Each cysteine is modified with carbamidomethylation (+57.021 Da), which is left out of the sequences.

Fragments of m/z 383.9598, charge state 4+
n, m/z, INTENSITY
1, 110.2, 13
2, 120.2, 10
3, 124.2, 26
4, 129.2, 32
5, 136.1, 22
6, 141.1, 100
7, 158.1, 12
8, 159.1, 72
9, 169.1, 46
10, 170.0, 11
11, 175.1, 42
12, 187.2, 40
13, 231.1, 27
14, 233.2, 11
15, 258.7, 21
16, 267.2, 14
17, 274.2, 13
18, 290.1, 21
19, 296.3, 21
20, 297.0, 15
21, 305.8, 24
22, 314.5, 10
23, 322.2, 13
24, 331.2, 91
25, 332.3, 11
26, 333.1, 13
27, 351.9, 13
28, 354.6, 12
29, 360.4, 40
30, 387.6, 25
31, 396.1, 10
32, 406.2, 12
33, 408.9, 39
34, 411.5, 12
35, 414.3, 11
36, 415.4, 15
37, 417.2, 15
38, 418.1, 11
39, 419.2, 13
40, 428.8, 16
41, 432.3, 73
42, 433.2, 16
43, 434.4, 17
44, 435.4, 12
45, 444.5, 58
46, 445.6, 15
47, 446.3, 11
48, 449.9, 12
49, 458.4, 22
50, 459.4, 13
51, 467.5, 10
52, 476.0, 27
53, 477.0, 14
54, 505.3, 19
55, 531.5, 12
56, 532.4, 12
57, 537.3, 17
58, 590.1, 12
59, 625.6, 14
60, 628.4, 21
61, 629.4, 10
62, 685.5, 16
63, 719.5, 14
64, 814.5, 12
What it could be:
  GEPAVKHEGPVTGVR (99%)
PTMs: none; Formula: C66H109N21O21; Share of listed intensity explained: 43%
Assignments:
- 175.1: y1
- 274.2: y2
- 331.2: y3
- 432.3: y4
- 628.4: y6
- 814.5: y8
- 590.1: y11^2+
- 625.6: y12^2+
- 187.2: b2
- 719.5: b7
- 360.4: b7^2+
- 158.1: y1-NH3
- 414.3: y4-H2O
- 169.1: b2-H2O
- 444.5: b9-H2O^2+
- 159.1: a2
- 531.5: y5 or y10-H2O^2+
- 110.2: imm(H)
- 433.2: y4 isotope
- 629.4: y6 isotope

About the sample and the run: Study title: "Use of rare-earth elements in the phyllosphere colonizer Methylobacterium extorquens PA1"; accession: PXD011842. The sample derives from Methylorubrum extorquens PA1. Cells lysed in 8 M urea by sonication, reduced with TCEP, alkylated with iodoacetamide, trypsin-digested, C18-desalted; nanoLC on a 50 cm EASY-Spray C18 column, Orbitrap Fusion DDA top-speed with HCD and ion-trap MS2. Sample conditions: strain: PA1; material: bacterial cells; setting: in planta (Arabidopsis thaliana phyllosphere). The sample was digested using trypsin. Spectra were recorded on Orbitrap Fusion using HCD fragmentation. Fragment tolerance: 0.5 m/z.